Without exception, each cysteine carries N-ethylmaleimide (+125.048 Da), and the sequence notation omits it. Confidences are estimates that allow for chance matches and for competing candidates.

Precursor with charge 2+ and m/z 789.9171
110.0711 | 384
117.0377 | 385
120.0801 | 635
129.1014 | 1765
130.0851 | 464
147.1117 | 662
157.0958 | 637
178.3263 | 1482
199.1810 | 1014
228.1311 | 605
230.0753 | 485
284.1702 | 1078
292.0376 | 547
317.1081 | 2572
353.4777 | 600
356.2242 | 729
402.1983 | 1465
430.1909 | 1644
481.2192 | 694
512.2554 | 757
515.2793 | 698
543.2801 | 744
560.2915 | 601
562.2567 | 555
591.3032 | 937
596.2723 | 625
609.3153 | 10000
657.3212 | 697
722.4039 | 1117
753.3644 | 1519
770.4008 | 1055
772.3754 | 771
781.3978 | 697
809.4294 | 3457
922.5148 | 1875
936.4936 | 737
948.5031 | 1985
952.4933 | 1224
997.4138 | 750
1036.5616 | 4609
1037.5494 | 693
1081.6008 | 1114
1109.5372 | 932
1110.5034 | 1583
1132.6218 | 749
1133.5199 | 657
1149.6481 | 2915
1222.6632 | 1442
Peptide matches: {"SDNLLNLSLPPMHK": "firm"}
Elemental formula: C69H115N19O21S
Theoretical neutral mass: 1577.8236 Da
Error: -2.5 ppm
Explained intensity: 68%
Residues the ladder does not order: S1-N3, P11-M12
Annotation: {"y5": 609.32, "y9": 1036.56, "y7": 809.43, "y10": 1149.65, "b3": 317.11, "y8": 922.51, "y1-H2O": 129.10, "b4": 430.19, "b7-NH3": 753.36, "a4": 402.20, "b9-H2O": 952.49, "y6": 722.40, "y2": 284.17, "b7": 770.40, "y4": 512.26, "y10-NH3": 1132.62, "b5": 543.28, "a5": 515.28, "b6": 657.32, "prec-NH3++": 781.40, "y1": 147.11, "int. NL": 228.13, "int. DN": 230.08, "y1-NH3": 130.09, "H immonium": 110.07}

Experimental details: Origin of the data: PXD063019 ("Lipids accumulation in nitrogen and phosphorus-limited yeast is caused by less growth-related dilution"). Organisms in this study: Yarrowia lipolytica and Rhodotorula toruloides. Proteins were digested with trypsin. Fragmentation method: HCD.